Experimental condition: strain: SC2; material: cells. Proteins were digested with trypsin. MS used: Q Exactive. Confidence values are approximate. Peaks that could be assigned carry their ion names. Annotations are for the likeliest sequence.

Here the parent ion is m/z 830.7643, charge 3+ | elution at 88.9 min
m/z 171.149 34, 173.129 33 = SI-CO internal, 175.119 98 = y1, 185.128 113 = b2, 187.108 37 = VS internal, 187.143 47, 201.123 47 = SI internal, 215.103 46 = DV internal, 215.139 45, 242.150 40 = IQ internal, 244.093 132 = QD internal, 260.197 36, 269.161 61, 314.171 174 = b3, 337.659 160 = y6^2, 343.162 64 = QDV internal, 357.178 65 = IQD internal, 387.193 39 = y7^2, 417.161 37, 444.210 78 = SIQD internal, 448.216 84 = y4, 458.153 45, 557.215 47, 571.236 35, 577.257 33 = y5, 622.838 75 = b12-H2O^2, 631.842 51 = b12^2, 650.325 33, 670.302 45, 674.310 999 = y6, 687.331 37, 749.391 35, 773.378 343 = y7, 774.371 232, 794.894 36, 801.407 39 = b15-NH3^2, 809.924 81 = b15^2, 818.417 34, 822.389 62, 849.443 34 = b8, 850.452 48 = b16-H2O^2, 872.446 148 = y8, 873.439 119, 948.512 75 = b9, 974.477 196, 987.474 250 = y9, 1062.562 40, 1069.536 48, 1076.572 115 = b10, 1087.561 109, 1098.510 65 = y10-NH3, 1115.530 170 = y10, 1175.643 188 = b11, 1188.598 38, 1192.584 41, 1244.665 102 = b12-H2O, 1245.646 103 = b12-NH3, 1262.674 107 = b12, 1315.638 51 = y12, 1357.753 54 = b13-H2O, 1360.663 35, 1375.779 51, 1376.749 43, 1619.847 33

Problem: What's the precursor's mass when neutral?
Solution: (m/z − 1.00728) × 3 = 2489.271 Da.

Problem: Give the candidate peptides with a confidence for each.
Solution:
1. LAEIGLDHVQVSIQDVVPESADR (confidence 99%)

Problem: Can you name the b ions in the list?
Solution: b2, b3, b8, b9, b10, b11, b12 and b15.

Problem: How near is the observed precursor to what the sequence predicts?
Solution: A theoretical m/z of 830.7660 puts the error at -2.1 ppm.